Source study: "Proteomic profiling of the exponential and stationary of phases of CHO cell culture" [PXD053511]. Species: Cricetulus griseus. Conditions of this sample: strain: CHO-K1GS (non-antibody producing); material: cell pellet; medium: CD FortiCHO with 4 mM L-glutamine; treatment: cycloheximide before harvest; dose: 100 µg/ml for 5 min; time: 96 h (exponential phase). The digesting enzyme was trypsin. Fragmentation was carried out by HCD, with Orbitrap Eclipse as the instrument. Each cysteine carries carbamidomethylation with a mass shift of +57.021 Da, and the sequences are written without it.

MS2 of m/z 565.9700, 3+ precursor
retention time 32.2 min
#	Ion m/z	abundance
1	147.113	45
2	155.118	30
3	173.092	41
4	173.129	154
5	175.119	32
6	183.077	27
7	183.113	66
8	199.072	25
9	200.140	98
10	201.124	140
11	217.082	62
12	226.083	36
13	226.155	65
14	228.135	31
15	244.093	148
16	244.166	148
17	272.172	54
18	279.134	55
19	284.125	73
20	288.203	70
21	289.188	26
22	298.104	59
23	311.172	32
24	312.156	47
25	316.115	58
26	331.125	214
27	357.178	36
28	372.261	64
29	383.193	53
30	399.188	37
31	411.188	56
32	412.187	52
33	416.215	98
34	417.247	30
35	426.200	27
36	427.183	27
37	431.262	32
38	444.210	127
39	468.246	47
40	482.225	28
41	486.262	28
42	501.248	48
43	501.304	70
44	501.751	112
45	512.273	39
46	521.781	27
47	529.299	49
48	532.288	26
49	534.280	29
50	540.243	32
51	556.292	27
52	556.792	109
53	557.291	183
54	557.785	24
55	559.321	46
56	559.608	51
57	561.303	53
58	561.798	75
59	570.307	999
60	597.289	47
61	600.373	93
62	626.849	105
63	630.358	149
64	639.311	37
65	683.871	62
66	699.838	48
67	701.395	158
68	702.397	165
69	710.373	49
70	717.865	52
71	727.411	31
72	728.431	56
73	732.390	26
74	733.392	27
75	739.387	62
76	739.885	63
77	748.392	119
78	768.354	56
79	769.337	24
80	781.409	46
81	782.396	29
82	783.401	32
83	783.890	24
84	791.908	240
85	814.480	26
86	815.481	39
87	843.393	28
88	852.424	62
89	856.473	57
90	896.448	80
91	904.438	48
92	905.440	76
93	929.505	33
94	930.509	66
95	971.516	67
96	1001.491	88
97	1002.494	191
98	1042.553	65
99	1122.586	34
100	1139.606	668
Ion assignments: y1 (147.113); y2 (244.166); y3 (372.261); y4 (501.304); y5 (600.373); y6 (728.431); y8 (971.516); y8++ (486.262); y9 (1042.553); y9++ (521.781); y10 (1139.606); y10++ (570.307); y11++ (626.849); y12++ (683.871); y13++ (748.392); y14++ (791.908); b2 (201.124); b4 (444.210); b5 (557.291); y2-H2O (226.155); y10-NH3 (1122.586); y10-H2O++ (561.303); y10-NH3++ (561.798); y13-H2O++ (739.387); y13-NH3++ (739.885); y14-NH3++ (783.401); b2-H2O (183.113); b3-H2O (312.156); b4-H2O (426.200); b4-NH3 (427.183); b13-H2O++ (717.865); a2 (173.129); a4 (416.215); a5 (529.299); int(SE-H2O) (199.072); int(NI-CO) (200.140); int(SE) (217.082); int(EN-H2O) (226.083); int(NI) (228.135); int(EN) (244.093); int(PAD) (284.125); int(SEN) (331.125); int(ENI) (357.178); int(PADQ) (412.187); int(PADQQ) (540.243); int(PADQQV) (639.311)
Peptide: LSENIPADQQVEKPK (confidence 99%)
PTMs: none | Explained intensity: 63%
Another precursor seems to contribute: EADLAAQAAAAK, 2+, precursor 565.30. Ions: y3 (289.188); b3 (316.115); y5 (431.262); y6 (559.321); y7 (630.358); y8 (701.395); y9 (814.480); y10 (929.505)